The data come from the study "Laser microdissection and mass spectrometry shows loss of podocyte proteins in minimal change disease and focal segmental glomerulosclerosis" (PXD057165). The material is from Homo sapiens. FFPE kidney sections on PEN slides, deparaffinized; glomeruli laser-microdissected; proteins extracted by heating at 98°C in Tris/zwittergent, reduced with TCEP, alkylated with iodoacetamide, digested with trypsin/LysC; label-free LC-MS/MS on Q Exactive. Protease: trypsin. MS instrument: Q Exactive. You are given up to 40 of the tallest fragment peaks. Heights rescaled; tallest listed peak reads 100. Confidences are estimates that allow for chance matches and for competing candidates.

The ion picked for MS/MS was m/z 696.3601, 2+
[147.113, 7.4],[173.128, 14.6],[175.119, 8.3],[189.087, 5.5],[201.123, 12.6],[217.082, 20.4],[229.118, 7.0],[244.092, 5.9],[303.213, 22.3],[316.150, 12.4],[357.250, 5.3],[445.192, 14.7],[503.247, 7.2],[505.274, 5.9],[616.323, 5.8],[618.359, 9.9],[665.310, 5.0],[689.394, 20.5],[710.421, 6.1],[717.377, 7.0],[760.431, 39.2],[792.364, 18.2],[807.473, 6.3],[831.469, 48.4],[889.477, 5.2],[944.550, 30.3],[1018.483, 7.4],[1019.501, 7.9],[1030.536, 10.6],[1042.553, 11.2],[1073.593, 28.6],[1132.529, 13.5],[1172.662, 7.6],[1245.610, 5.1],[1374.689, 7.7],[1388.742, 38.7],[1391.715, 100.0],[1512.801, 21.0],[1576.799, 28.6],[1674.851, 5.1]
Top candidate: K[+14.0157]SASDLTWDNLK (speculative, 35%)
Identified fragments: 147.11 = y1 +K | 889.48 = y7 | 503.25 = b5 | 717.38 = b7 +LT | 1018.48 = b9 +WD | 1132.53 = b10 +N | 1245.61 = b11 +L | 1391.72 = p